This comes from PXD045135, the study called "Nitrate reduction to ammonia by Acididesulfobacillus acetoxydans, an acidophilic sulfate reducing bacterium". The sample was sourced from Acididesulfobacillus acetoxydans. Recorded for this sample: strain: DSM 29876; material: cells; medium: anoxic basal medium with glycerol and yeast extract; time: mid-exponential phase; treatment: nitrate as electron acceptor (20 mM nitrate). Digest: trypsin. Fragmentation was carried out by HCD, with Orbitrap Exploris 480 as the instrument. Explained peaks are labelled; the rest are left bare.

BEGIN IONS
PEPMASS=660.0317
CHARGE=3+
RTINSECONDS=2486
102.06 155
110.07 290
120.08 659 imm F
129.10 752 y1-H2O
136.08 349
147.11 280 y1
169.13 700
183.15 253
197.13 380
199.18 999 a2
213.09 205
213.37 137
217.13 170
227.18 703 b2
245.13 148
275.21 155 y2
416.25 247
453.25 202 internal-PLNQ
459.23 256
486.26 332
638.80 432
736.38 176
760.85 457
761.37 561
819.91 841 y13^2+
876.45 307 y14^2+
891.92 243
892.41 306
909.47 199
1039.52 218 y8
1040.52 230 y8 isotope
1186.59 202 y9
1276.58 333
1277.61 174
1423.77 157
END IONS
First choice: LIIPLNQFMGQDFWKK, 0.90
Molecular formula: C95H144N22O22S | Calculated monoisotopic mass: 1977.0546 Da | Error: +9.4 ppm | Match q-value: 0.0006 | Source protein: Bacterial extracellular solute-binding protein (DEACI_0577, A0A8S0XBP5) | Taxon: Acididesulfobacillus acetoxydans | Observed mass: 1977.073 Da | Stretches of unproven order: P4-Q7, M9-W14